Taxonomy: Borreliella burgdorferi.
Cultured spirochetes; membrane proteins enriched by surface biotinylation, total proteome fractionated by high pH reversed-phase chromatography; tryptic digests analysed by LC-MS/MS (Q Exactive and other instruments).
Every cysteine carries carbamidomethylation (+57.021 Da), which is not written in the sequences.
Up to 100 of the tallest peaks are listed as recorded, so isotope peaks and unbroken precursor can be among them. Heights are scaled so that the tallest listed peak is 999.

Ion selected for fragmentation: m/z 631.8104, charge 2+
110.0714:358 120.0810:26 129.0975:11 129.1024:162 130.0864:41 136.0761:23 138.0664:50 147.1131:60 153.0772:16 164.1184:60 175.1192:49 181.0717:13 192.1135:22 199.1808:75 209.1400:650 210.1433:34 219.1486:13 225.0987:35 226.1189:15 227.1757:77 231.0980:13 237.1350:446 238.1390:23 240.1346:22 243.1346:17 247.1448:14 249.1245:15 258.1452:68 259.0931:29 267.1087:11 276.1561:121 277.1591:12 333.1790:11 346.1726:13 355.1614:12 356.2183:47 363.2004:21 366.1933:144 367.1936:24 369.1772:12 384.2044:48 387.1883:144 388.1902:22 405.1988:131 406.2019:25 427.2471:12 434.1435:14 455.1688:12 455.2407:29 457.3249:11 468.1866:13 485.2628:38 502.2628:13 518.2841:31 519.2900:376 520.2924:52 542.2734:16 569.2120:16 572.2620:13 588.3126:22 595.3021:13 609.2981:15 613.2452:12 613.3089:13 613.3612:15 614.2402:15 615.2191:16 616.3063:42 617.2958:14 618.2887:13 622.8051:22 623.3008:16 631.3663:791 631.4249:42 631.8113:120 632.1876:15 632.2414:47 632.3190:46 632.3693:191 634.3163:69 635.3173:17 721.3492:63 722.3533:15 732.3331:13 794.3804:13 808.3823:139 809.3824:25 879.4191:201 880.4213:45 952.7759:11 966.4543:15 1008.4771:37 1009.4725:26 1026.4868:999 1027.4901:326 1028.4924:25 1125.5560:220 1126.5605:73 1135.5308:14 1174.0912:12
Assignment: unknown
Neutral mass: 1261.606 Da